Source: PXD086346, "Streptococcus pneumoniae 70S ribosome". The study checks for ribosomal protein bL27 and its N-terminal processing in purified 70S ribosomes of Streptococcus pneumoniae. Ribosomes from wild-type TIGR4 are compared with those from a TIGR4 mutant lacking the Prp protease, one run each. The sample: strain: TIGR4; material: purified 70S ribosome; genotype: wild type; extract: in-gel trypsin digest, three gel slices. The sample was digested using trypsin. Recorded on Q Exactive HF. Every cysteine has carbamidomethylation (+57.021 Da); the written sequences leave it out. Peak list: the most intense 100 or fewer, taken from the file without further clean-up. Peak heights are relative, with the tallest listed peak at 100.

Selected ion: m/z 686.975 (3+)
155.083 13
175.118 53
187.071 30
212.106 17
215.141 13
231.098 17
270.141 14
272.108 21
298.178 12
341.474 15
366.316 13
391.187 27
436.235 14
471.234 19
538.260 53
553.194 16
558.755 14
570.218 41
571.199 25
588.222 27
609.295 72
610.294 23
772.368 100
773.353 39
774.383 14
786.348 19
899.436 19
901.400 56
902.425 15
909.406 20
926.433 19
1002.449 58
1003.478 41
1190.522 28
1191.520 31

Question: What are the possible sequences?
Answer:
#1 QAGEDSPLAGMTEYAFTDR, 99%

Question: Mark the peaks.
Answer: y1 at 175.118, int(GE) at 187.071, int(TE) at 231.098, y3 at 391.187, y4 at 538.260, b6-H2O at 570.218, b6-NH3 at 571.199, b6 at 588.222, y5 at 609.295, y5 iso1 at 610.294, y6 at 772.368, y7 at 901.400, b10-NH3 at 909.406, b10 at 926.433, y8 at 1002.449, y10 at 1190.522, y10 iso1 at 1191.520

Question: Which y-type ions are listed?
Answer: y1, y3, y4, y5, y6, y7, y8 and y10.

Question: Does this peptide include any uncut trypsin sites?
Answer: Missed cleavages: none.

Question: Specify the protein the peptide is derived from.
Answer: Sugar ABC transporter, sugar-binding protein (rafE, A0A0H2URJ7), residues 354 to 372.